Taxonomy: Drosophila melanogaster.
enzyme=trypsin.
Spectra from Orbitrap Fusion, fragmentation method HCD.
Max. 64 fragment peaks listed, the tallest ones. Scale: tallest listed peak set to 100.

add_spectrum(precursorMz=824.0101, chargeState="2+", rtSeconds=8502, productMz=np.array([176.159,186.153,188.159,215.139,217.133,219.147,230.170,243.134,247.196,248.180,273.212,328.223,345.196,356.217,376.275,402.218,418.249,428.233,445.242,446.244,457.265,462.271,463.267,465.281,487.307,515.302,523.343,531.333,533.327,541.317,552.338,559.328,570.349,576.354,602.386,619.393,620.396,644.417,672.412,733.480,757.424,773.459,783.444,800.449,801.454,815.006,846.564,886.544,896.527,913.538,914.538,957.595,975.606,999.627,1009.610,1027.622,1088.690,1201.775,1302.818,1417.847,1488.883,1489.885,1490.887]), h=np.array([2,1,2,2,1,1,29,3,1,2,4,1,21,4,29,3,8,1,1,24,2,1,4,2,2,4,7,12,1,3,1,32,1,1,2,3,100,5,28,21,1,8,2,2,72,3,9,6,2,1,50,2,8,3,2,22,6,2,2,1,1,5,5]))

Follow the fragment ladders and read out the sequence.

The precursor ion (m/z 824.0101, charge 2+) has a neutral mass of 1646.006 Da.

For the y series, read from the C-terminus and start from water plus a proton (19.018):
y1 376.275: +357.257 = K(+229.16)
y2 523.343: +147.068 = F
y3 620.396: +97.053 = P
y4 733.480: +113.084 = L/I
y5 846.564: +113.084 = L/I
y6 975.606: +129.042 = E
y7 1088.690: +113.084 = L/I
y8 1201.775: +113.085 = L/I
y9 1302.818: +101.043 = T
What is left from the last y ion to MH+: 344.19 = D with the terminal +229.16

b ladder from the N-terminus, baseline proton = 1.007:
b1 345.196: +344.189 = D with the terminal +229.16
b2 446.244: +101.048 = T
b3 559.328: +113.084 = L/I
b4 672.412: +113.084 = L/I
b5 801.454: +129.042 = E
b6 914.538: +113.084 = L/I
b7 1027.622: +113.084 = L/I
Last b ion to MH+ minus water: 601.38 = a gap, left open

The spectrum is assigned to (+229.16)-DTLLELLPFK(+229.16), calculated mass 1646.006 Da. The masses do not tell L from I, so that choice is not read from the ladders.

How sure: confident, 99%
Peaks accounted for:
376.28  y1+
523.34  y2+
620.40  y3+
733.48  y4+
846.56  y5+
975.61  y6+
1088.69  y7+
1201.78  y8+
1302.82  y9+
345.20  b1+
446.24  b2+
559.33  b3+
672.41  b4+
801.45  b5+
914.54  b6+
1027.62  b7+
602.39  y3-H2O+
957.60  y6-H2O+
428.23  b2-H2O+
541.32  b3-H2O+
783.44  b5-H2O+
896.53  b6-H2O+
1009.61  b7-H2O+
418.25  a2+
531.33  a3+
644.42  a4+
773.46  a5+
886.54  a6+
999.63  a7+
815.01  precursor-H2O++
215.14  TL internal
243.13  LE internal
328.22  TLL internal
356.22  LLE internal
457.27  TLLE internal
230.17  tag ion